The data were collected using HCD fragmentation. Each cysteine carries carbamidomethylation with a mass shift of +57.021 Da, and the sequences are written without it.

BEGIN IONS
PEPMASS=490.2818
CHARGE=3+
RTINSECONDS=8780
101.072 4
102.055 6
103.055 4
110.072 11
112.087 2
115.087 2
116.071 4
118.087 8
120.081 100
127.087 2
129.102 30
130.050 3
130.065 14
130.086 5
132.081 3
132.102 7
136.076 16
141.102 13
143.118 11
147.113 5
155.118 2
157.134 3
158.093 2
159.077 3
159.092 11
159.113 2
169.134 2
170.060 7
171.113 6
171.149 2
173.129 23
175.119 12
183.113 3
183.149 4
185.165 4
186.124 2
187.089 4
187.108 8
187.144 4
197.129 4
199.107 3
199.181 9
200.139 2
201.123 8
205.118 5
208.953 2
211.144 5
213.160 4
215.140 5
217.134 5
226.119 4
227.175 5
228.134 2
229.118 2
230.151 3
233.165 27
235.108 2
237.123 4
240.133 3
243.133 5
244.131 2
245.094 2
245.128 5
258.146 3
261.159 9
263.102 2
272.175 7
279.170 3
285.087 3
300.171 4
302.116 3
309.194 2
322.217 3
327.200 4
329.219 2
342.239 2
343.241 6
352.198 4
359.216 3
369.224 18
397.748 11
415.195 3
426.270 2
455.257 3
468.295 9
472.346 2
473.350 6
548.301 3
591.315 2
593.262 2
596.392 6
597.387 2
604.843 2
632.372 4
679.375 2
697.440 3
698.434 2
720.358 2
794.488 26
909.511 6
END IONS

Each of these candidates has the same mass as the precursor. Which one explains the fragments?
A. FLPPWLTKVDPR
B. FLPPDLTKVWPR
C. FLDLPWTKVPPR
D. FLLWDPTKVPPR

Option D.

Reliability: firm, 99%
Ion assignments:
imm. R-NH3: 112.087
imm. F: 120.081
y1-NH3: 158.093
imm. W: 159.092
internal VP-CO: 169.134
internal PT-CO: 171.113
y1: 175.119
internal VP: 197.129
internal PT: 199.107
internal LL-CO: 199.181
internal LL: 227.175
internal TK: 230.151
a2: 233.165
b2: 261.159
y2: 272.175
internal LW: 300.171
internal WD: 302.116
internal PTK-H2O: 309.194
internal PTK: 327.200
internal TKV: 329.219
y3-NH3: 352.198
y3: 369.224
y7^2: 397.748
internal LWD: 415.195
internal PTKV: 426.270
y8^2: 455.257
y4: 468.295
y9^2: 548.301
y5: 596.392
y10^2: 604.843
y6: 697.440
y7: 794.488
y8: 909.511